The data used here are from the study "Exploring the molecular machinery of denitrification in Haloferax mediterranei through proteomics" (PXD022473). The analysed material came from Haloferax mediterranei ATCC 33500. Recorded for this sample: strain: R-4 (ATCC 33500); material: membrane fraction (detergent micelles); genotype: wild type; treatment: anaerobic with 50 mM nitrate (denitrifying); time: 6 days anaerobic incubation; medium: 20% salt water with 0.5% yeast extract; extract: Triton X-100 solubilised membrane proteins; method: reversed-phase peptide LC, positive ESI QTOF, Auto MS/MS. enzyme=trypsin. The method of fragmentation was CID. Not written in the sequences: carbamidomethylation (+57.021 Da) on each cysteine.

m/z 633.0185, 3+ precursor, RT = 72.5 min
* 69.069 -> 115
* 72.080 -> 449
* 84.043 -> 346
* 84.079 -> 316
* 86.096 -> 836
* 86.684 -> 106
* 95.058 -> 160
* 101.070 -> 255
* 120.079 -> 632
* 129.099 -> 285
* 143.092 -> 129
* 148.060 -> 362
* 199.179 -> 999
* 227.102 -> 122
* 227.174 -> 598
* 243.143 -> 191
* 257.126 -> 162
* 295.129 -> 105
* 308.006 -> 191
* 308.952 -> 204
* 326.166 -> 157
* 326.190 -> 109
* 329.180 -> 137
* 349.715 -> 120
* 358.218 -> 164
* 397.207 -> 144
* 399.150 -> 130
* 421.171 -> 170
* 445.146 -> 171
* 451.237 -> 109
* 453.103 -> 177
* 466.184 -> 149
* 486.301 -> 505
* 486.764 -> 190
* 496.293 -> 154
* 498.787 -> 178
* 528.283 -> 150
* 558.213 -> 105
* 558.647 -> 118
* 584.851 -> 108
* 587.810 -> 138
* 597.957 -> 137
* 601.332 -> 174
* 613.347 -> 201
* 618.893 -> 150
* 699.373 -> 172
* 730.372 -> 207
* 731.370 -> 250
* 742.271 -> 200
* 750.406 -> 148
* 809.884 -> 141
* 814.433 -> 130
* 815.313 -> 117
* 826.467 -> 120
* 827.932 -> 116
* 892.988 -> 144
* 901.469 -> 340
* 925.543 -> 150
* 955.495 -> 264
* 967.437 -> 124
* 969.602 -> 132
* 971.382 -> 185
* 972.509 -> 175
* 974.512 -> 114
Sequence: LIETLQQVAK(carb)EDPTIR
How sure: weak
Measured neutral mass: 1896.034 Da
Matched peaks:
72.080: V immonium
84.043: E-18 immonium
86.096: L/I immonium
101.070: Q immonium
199.179: a2
227.174: b2
451.237: y7^2
486.301: y4
486.764: y8^2
601.332: y5
730.372: y6
826.467: b7
901.469: y7
925.543: b8
955.495: y8-17
972.509: y8